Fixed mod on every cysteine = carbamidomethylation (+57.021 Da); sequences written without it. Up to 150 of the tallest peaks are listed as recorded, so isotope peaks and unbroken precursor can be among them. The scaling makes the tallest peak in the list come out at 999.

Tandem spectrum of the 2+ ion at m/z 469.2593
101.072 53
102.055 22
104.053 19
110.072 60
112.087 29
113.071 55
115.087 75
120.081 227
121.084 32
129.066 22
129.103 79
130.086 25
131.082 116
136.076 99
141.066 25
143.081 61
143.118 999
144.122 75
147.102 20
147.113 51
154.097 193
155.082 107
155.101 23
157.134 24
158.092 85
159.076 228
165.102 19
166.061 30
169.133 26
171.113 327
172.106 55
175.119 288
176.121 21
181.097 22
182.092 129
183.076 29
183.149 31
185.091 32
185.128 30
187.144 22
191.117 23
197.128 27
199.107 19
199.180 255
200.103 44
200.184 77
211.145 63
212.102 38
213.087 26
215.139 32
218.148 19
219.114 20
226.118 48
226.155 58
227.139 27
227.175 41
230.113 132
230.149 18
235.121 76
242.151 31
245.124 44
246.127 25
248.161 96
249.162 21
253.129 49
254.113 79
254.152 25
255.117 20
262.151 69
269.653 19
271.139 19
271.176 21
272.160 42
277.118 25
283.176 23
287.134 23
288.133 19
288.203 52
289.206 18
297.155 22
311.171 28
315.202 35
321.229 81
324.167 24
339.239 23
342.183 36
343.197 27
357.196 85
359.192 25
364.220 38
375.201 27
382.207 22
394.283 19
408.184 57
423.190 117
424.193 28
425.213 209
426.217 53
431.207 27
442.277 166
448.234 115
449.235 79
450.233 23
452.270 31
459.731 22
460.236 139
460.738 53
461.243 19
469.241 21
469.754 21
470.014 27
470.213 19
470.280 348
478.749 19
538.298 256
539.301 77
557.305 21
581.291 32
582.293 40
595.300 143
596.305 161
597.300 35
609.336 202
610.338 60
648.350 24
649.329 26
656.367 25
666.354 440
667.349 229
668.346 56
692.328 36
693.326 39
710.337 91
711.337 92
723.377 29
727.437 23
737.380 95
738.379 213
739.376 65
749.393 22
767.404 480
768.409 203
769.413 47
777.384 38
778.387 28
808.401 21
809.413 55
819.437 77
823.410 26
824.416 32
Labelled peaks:
y_1 +R: 175.119
y_2 +S: 262.151
y_3 +Y: 425.213
y_4 +L: 538.298
y_4++: 269.653
y_5 +A: 609.336
y_6 +G: 666.354
y_7 +T: 767.404
b_2 +GI: 171.113
b_3 +T: 272.160
y_1-NH3: 158.092
y_2-NH3: 245.124
y_3-NH3: 408.184
y_6-H2O: 648.350
y_6-NH3: 649.329
y_7-H2O: 749.393
y_7-H2O++: 375.201
b_3-H2O: 254.152
b_4-H2O: 311.171
b_5-H2O: 382.207
a_2: 143.118
GA-CO internal: 101.072
GA internal: 129.066
TG-CO internal: 131.082
TG-H2O internal: 141.066
AL-CO internal: 157.134
TG internal: 159.076
AL internal: 185.128
IT-CO internal: 187.144
IT-H2O internal: 197.128
TGA-H2O internal: 212.102
IT internal: 215.139
TGA internal: 230.113
GAL internal: 242.151
ITGA internal: 343.197
immonium R-NH3: 112.087
immonium Y: 136.076
a_2 isotope: 144.122
y_1 isotope: 176.121
y_3 isotope: 426.217
y_4 isotope: 539.301
y_5 isotope: 610.338
y_7 isotope: 768.409
y_7 2nd isotope: 769.413
Proposed peptide: GITGALYSR
Match probability: 0.99
Lower-ranked matches: -
Modified residues: none | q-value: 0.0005 | Source protein: AAA+ ATPase domain-containing protein (CHLRE_16g685450v5, A0A2K3CUR8) | Organism: Chlamydomonas reinhardtii | Stretches of unproven order: G1-I2
Probably co-isolated: QAAAFCLR (2+, m/z 468.74): b_2 200.103, b_3 271.139, y_2 288.203, y_3 448.234, y_4 595.300, y_6 737.380

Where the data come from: Sample source (organism): Chlamydomonas reinhardtii. Sample details: strain: 21gr (CC-1690, mt+); genotype: wild type; material: cilia. Peptides were produced with trypsin as the protease. Measured on Q Exactive HF (HCD).